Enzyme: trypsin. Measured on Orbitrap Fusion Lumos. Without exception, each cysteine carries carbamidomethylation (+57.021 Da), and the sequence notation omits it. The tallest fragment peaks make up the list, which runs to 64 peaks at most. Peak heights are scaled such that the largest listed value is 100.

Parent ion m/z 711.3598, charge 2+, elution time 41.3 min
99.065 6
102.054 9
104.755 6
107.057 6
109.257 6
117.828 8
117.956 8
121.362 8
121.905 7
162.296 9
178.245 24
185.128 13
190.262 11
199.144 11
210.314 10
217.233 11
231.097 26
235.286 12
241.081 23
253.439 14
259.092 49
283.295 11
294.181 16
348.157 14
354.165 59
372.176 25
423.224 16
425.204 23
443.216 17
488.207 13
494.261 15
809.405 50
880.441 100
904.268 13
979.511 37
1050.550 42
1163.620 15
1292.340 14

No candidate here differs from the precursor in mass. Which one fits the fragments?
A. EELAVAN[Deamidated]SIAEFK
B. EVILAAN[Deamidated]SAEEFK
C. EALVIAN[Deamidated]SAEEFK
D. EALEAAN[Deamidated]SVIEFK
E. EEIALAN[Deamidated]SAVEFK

Chosen: A (EELAVAN[Deamidated]SIAEFK). Matched b and y fragment ions: 10 for A, 2 for B, 2 for C, 4 for D and 8 for E.

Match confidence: 0.95
Peak identities: 294.181 y2 | 423.224 y3 | 494.261 y4 | 809.405 y7 | 880.441 y8 | 979.511 y9 | 1050.550 y10 | 259.092 b2 | 372.176 b3 | 443.216 b4 | 241.081 b2-H2O | 354.165 b3-H2O | 425.204 b4-H2O | 102.054 a1 | 231.097 a2 | 185.128 LA internal | 348.157 AEF internal